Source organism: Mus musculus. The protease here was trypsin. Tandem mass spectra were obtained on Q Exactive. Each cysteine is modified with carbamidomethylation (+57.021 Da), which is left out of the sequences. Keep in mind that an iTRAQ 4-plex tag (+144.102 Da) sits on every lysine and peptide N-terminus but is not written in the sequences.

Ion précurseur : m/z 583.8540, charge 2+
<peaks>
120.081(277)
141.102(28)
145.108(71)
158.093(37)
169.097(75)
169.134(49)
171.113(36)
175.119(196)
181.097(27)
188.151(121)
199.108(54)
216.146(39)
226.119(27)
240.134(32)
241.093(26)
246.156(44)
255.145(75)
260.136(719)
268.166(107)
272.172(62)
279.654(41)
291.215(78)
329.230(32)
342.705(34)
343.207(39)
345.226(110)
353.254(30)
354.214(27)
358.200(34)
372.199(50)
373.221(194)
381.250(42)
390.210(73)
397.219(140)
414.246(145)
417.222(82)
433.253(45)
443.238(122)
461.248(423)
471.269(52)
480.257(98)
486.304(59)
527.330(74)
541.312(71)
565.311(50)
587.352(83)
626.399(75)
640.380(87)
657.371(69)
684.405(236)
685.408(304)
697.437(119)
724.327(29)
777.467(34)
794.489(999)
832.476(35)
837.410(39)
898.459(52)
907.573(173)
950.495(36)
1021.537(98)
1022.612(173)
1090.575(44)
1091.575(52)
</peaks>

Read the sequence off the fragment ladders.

The precursor ion at m/z 583.8540 carries charge 2+, so its neutral mass is 1165.693 Da.

y series, read from the C-terminus, starting from water plus a proton (19.018):
y1 175.119: +156.101 = R
y2 246.156: +71.037 = A
y4 414.246: +168.090 = a gap that fits A + P (order open)
y5 527.330: +113.084 = L/I
y6 626.399: +99.069 = V
y7 697.437: +71.038 = A
y8 794.489: +97.052 = P
y9 907.573: +113.084 = L/I
Subtracting the last y ion from MH+: 259.13 = D with the terminal +144.10

Stepping through the b ions from the N-terminus, beginning from a proton (1.007):
b1 260.136: +259.129 = D with the terminal +144.10
b2 373.221: +113.085 = L/I
b4 541.312: +168.091 = a gap that fits A + P (order open)
b5 640.380: +99.068 = V

What the steps support is DLPAVL[168.090]AR; they leave the rest open. L = Leu or Ile.

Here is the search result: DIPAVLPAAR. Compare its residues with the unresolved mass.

168.090 Da is PA, whose residues add up to 168.090.
Whole peptide: calculated 1165.694 Da, measured 1165.693.

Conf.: 99%
Marked peaks:
175.119 → y1
246.156 → y2
414.246 → y4
527.330 → y5
626.399 → y6
697.437 → y7
794.489 → y8
907.573 → y9
260.136 → b1
373.221 → b2
541.312 → b4
640.380 → b5
158.093 → y1-17
397.219 → y4-17
777.467 → y8-17
345.226 → a2
141.102 → int. PA-28
169.097 → int. PA
171.113 → int. AV
240.134 → int. PAA
268.166 → int. PAV
381.250 → int. IPAV
145.108 → cleaved tag